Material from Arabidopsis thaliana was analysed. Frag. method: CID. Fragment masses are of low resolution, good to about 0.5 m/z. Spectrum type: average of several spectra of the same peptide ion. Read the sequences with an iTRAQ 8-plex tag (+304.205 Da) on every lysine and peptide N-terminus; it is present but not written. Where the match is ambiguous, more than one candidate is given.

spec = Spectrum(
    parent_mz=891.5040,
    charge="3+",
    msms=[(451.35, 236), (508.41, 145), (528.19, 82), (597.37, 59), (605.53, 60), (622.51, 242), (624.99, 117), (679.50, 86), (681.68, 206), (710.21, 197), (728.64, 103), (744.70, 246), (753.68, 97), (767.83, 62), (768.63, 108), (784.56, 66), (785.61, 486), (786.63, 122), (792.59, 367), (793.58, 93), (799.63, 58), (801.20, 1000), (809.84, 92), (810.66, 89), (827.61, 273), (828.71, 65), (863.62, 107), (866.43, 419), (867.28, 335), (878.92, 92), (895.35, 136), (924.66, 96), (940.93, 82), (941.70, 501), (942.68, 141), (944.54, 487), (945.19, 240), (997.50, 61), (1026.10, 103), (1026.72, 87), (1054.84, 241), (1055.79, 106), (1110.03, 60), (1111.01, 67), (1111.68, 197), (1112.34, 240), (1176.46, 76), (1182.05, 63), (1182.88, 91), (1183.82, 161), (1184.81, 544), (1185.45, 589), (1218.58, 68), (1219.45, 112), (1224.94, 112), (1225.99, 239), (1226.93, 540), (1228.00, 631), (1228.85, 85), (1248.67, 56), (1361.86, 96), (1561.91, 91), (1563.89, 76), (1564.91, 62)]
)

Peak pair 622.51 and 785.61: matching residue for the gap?
Delta = 163.10; match: tyrosine (Y) (residue mass 163.06).

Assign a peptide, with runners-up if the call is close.
1. NM[Oxidation]IIVPEMIGSIIGVYNGK [0.98]

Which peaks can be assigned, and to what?
451.35 -> y1, 508.41 -> y2, 622.51 -> y3, 785.61 -> y4, 941.70 -> y6, 528.19 -> y7++, 997.50 -> y16++, 679.50 -> b3, 792.59 -> b4, 1248.67 -> b8, 624.99 -> b8++, 1361.86 -> b9, 681.68 -> b9++, 710.21 -> b10++, 753.68 -> b11++, 866.43 -> b13++, 895.35 -> b14++, 944.54 -> b15++, 1026.10 -> b16++, 1111.68 -> b18++, 605.53 -> y3-NH3, 768.63 -> y4-NH3, 924.66 -> y6-NH3, 744.70 -> b11-H2O++, 801.20 -> b12-H2O++, 863.62 -> a5, 786.63 -> y4 M+1, 793.58 -> b4 M+1, 942.68 -> y6 M+1

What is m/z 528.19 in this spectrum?
m/z 528.19 is assigned as y7++, that is, the last 7 residues (IGVYNGK), charge 2+.

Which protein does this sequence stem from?
Small ribosomal subunit protein uS19u (RPS15A, Q08112), residues 89 to 107 (shared; other genes: 2).